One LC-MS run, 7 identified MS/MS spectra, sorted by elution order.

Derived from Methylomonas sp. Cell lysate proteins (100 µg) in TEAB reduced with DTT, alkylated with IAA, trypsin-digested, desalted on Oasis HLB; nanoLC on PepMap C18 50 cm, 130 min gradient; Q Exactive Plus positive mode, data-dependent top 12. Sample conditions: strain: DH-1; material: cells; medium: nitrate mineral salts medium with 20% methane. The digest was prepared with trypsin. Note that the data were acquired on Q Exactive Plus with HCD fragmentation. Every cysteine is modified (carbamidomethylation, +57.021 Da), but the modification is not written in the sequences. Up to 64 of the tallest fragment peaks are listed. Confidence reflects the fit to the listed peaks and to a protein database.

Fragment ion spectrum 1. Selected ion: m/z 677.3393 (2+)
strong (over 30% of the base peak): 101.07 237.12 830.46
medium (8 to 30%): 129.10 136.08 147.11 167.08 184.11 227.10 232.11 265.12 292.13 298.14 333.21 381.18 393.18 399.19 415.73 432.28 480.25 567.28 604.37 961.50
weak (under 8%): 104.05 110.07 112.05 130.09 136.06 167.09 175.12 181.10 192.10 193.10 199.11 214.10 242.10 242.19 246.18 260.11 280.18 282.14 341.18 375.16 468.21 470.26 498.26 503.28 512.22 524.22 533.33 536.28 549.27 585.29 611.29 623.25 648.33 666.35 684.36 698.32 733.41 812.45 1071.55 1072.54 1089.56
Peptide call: TYQMPEATVSVK
Estimated confidence: secure
Mods: none | Backbone bonds with an ion: 10 of 11 | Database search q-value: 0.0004 | Observed mass: 1352.664 Da
Peak annotations:
237.12: a2
830.46: y8
101.07: imm Q
393.18: b3
265.12: b2
136.08: imm Y
961.50: y9
298.14: int. PEA
333.21: y3
415.73: y8++
604.37: y6
292.13: int. YQ
129.10: y1-H2O
147.11: y1
227.10: int. PE
232.11: int. QM-CO
399.19: int. PEAT
432.28: y4
533.33: y5
1072.54: y10-NH3
733.41: y7
260.11: int. QM
498.26: int. PEATV
585.29: int. PEATVS
1089.56: y10
130.09: y1-NH3
536.28: y10-H2O++
812.45: y8-H2O
199.11: int. PE-CO
246.18: y2
524.22: b4
375.16: b3-H2O
1071.55: y10-H2O
104.05: imm M

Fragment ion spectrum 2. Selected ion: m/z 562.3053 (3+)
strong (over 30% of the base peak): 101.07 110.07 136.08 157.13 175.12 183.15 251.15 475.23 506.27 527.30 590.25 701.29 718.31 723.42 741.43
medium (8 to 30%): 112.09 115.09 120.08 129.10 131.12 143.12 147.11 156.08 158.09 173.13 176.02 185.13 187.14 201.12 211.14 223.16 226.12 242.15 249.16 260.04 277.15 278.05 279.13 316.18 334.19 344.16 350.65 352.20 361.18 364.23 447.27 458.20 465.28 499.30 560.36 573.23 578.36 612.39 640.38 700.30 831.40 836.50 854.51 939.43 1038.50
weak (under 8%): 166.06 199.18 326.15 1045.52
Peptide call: YLIHITLLQDNGER
Estimated confidence: secure
Mods: none | Backbone bonds with an ion: 10 of 13 | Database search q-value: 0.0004 | Observed mass: 1683.894 Da
Peak annotations:
590.25: y5
475.23: y4
136.08: imm Y
718.31: y6
175.12: y1
701.29: y6-NH3
110.07: imm H
723.42: b6-H2O
251.15: int. IH
741.43: b6
527.30: b4
101.07: imm Q
640.38: b5
361.18: y3
249.16: a2
458.20: y4-NH3
854.51: b7
836.50: b7-H2O
364.23: int. LIH
223.16: int. IH-CO
831.40: y7
350.65: y6-H2O++
158.09: y1-NH3
277.15: b2
465.28: int. IHIT
334.19: int. HIT-H2O
573.23: y5-NH3
499.30: a4
700.30: y6-H2O
352.20: int. HIT
612.39: a5
344.16: y3-NH3
112.09: imm R-NH3
242.15: int. LQ
1045.52: y9

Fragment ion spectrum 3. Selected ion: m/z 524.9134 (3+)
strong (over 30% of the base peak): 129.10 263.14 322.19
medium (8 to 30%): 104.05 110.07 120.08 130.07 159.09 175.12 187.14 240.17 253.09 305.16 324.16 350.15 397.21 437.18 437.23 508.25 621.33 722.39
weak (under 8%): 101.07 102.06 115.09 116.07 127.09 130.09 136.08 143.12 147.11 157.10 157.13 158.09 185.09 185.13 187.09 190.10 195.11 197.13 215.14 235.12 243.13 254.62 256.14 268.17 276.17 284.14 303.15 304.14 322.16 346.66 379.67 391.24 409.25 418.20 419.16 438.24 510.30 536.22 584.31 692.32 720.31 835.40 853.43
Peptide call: SPHDPWMTIADFR
Estimated confidence: secure
Mods: none | Backbone bonds with an ion: 9 of 12 | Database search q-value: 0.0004 | Observed mass: 1571.718 Da
Peak annotations:
322.19: y2
508.25: y4
253.09: int. HD
120.08: imm F
722.39: y6
110.07: imm H
104.05: imm M
187.14: int. TI-CO
175.12: y1
159.09: imm W
621.33: y5
437.18: b4
350.15: int. PHD
305.16: y2-NH3
304.14: b3-H2O
284.14: int. PW
720.31: b6
215.14: int. TI
157.10: a2
158.09: y1-NH3
185.09: b2
536.22: int. HDPW
853.43: y7
419.16: b4-H2O
256.14: int. PW-CO
322.16: b3
835.40: y7-H2O
185.13: int. IA
197.13: int. TI-H2O
692.32: a6
157.13: int. IA-CO

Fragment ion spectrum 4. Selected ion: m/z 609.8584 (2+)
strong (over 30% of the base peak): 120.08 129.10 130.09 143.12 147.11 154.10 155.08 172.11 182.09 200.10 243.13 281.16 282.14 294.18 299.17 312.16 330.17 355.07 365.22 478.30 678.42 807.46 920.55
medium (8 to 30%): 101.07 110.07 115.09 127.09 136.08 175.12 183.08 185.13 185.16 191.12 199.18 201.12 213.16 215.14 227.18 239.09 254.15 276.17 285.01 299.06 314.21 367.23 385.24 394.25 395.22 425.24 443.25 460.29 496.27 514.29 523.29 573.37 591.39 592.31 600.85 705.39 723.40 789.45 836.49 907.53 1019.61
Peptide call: QAVLESLLAFK
Estimated confidence: secure
Mods: none | Backbone bonds with an ion: 9 of 10 | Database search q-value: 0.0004 | Observed mass: 1217.702 Da
Peak annotations:
120.08: imm F
182.09: b2-H2O
294.18: y2
147.11: y1
172.11: a2
365.22: y3
200.10: b2
129.10: y1-H2O
807.46: y7
678.42: y6
920.55: y8
130.09: y1-NH3
299.17: b3
281.16: b3-H2O
478.30: y4
243.13: int. LE
282.14: b3-NH3
312.16: int. LES-H2O
330.17: int. LES
836.49: b8-H2O
723.40: b7-H2O
101.07: a1
314.21: int. SLL
1019.61: y9
600.85: precursor-H2O++
201.12: int. SL
385.24: int. SLLA
185.16: int. VL-CO
183.08: b2-NH3
443.25: int. LESL
213.16: int. VL
907.53: b9-H2O
276.17: y2-H2O
789.45: y7-H2O
523.29: b5-H2O
215.14: int. LE-CO
199.18: int. LL-CO
394.25: b4-H2O
227.18: int. LL
395.22: b4-NH3
591.39: y5
185.13: int. LA
460.29: y4-H2O

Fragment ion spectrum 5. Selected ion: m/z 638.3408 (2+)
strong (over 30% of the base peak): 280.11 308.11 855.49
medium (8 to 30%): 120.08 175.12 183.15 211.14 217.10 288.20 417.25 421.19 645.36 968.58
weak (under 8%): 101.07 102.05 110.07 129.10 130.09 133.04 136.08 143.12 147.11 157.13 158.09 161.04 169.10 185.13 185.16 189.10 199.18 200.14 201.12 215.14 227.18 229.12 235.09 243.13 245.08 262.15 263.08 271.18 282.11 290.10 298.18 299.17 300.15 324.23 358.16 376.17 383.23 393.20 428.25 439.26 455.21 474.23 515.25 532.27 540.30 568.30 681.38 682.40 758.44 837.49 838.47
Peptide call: CFIPLIDELR
Estimated confidence: secure
Mods: only the fixed ones | Backbone bonds with an ion: 8 of 9 | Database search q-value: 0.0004 | Observed mass: 1274.667 Da
Peak annotations:
855.49: y7
280.11: a2
308.11: b2
417.25: y3
288.20: y2
175.12: y1
421.19: b3
968.58: y8
211.14: int. IP
183.15: int. IP-CO
120.08: imm F
645.36: y5
133.04: a1
758.44: y6
532.27: y4
428.25: y7++
439.26: int. PLID
838.47: y7-NH3
568.30: int. PLIDE
227.18: int. LI
393.20: a3
199.18: int. LI-CO
290.10: b2-H2O
358.16: int. IDE
324.23: int. IPL
158.09: y1-NH3
271.18: y2-NH3
229.12: int. ID
681.38: int. PLIDEL
837.49: y7-H2O
245.08: int. DE
215.14: int. EL-CO
201.12: int. ID-CO
243.13: int. EL
515.25: y4-NH3
102.05: imm E

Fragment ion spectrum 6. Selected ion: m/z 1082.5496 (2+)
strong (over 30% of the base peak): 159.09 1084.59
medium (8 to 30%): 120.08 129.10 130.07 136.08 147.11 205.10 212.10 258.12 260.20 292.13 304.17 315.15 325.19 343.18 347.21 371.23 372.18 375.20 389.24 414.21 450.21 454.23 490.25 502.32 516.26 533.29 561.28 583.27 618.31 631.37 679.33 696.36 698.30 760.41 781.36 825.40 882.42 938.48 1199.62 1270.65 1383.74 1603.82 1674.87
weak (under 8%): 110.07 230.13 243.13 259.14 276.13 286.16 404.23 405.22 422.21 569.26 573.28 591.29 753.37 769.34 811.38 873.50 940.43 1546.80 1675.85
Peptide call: FGVWAGYLADPNLEEIEIK
Estimated confidence: secure
Mods: none | Backbone bonds with an ion: 16 of 18 | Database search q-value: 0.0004 | Observed mass: 2163.085 Da
Peak annotations:
1084.59: y9
159.09: imm W
1270.65: y11
561.28: b5
583.27: int. PNLEE
205.10: b2
1199.62: y10
1603.82: y14
1383.74: y12
304.17: b3
631.37: y5
502.32: y4
258.12: int. WA
696.36: int. PNLEEI
260.20: y2
454.23: int. PNLE
490.25: b4
315.15: int. WAG
136.08: imm Y
212.10: int. PN
414.21: int. GVWA
760.41: y6
120.08: imm F
343.18: int. GVW
325.19: int. PNL
371.23: y3-H2O
147.11: y1
618.31: b6
372.18: int. LEE
781.36: b7
292.13: int. AGY
1674.87: y15
129.10: y1-H2O
389.24: y3
533.29: a5
873.50: y7
753.37: a7
230.13: int. WA-CO
286.16: b3-H2O
243.13: int. LE
405.22: int. AGYL
1546.80: y13

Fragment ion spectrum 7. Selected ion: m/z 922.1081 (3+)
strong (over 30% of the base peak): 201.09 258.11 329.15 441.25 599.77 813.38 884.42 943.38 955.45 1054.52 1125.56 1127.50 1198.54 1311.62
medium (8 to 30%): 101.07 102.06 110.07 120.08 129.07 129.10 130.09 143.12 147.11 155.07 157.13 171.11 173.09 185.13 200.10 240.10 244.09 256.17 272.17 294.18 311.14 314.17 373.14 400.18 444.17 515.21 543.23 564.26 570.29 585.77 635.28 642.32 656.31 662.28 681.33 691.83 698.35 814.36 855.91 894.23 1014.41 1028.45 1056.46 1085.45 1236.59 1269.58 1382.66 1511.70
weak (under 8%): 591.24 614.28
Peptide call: LGDDEFHELAALAEQAVAADQEFFK
Estimated confidence: secure
Mods: none | Backbone bonds with an ion: 18 of 24 | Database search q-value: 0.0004 | Observed mass: 2763.302 Da
Peak annotations:
955.45: y8
1198.54: b11
1054.52: y9
884.42: y7
1127.50: b10
441.25: y3
1311.62: b12
201.09: int. AE
258.11: int. EQ
943.38: b8
1125.56: y10
813.38: y6
599.77: b11++
329.15: int. AEQ
1382.66: b13
1056.46: b9
240.10: int. EQ-H2O
698.35: y5
101.07: imm Q
294.18: y2
147.11: y1
120.08: imm F
185.13: int. LA
311.14: int. AEQ-H2O
855.91: b16++
681.33: y5-NH3
570.29: y4
102.06: imm E
1511.70: b14
373.14: int. DQE
564.26: b10++
244.09: int. DQ
129.10: y1-H2O
256.17: int. LAA
143.12: a2
130.09: y1-NH3
656.31: b12++
171.11: b2
444.17: int. ADQE
200.10: int. QA
400.18: int. AEQA
157.13: int. LA-CO
1236.59: y11-NH3
173.09: int. AE-CO
314.17: int. ELA
691.83: b13++
110.07: imm H